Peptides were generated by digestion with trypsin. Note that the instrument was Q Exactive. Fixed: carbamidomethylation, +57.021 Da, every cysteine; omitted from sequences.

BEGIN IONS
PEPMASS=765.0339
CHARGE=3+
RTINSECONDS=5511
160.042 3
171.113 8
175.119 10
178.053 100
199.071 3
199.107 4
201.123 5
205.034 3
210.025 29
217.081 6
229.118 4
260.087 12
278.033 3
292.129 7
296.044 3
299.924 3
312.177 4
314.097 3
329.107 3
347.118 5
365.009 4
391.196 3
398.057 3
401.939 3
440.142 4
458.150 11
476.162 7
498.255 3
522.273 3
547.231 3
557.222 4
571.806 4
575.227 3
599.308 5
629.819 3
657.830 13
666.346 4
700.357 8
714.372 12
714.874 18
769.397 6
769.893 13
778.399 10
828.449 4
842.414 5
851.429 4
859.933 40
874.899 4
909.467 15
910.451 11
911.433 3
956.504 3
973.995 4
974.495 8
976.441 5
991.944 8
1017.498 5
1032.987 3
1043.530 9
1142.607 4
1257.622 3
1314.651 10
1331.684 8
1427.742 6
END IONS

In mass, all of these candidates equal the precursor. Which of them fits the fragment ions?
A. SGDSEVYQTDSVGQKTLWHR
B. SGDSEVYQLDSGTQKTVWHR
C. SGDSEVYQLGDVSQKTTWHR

Best fit: C
Looking at matched b and y ions, we get 14 for A, 16 for B and 25 for C.

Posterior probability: 99%
Peak identities:
175.119: y1
312.177: y2
498.255: y3
599.308: y4
700.357: y5
828.449: y6
956.504: y7
1043.530: y8
522.273: y8^2+
1142.607: y9
571.806: y9^2+
1257.622: y10
1314.651: y11
657.830: y11^2+
1427.742: y12
714.372: y12^2+
778.399: y13^2+
859.933: y14^2+
909.467: y15^2+
973.995: y16^2+
1017.498: y17^2+
260.087: b3
347.118: b4
476.162: b5
575.227: b6
769.397: y13-18^2+
769.893: y13-17^2+
851.429: y14-17^2+
329.107: b4-18
458.150: b5-18
557.222: b6-18
547.231: a6
171.113: LG internal
199.071: SE-18 internal
201.123: EV-28 internal
217.081: SE internal
229.118: EV internal
292.129: YQ internal
391.196: VYQ internal
714.874: y12^2+ M+1
974.495: y16^2+ M+1